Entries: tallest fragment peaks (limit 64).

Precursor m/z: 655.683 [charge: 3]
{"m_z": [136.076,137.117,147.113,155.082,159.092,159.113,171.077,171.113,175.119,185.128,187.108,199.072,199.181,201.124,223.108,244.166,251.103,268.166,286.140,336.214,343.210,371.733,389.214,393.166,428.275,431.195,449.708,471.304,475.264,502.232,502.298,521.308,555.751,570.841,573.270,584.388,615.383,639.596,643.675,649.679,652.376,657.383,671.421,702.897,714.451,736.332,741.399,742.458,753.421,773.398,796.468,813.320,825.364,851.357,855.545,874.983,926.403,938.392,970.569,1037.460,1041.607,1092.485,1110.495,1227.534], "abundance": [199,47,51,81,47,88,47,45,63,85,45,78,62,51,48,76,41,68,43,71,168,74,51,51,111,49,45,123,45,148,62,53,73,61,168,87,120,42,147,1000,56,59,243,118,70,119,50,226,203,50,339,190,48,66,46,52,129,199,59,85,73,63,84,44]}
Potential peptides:
#1 (ac)-SSDKTTYVADLASLKPAR	0.85
Modified residues: acetylation on the N-terminus; Formula: C85H141N23O30; Theoretical neutral mass: 1964.0215 Da; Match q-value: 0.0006; Protein's organism: Drosophila melanogaster; Measured neutral mass: 1964.027 Da
Fragment ions:
* 175.119 = y1
* 343.210 = y3
* 471.304 = y4
* 584.388 = y5
* 671.421 = y6
* 336.214 = y6^2
* 742.458 = y7
* 371.733 = y7^2
* 855.545 = y8
* 428.275 = y8^2
* 970.569 = y9
* 1041.607 = y10
* 521.308 = y10^2
* 570.841 = y11^2
* 652.376 = y12^2
* 702.897 = y13^2
* 753.421 = y14^2
* 874.983 = y16^2
* 825.364 = b7
* 1110.495 = b10
* 555.751 = b10^2
* 199.072 = b2-H2O
* 1092.485 = b10-H2O
* 649.679 = p-H2O^3
* 171.113 = int. VA
* 185.128 = int. LA
* 201.124 = int. SL
* 286.140 = int. VAD
* 136.076 = imm(Y)

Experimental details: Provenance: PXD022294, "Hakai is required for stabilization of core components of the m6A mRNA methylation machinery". The sample originates from Drosophila melanogaster. The sample: strain: S2R+; material: cells; silac mix: Hakai knockdown (heavy) vs lacZ control knockdown (light), forward. Digestion was done with trypsin. For these measurements the instrument was Q Exactive Plus and fragmentation was done by HCD.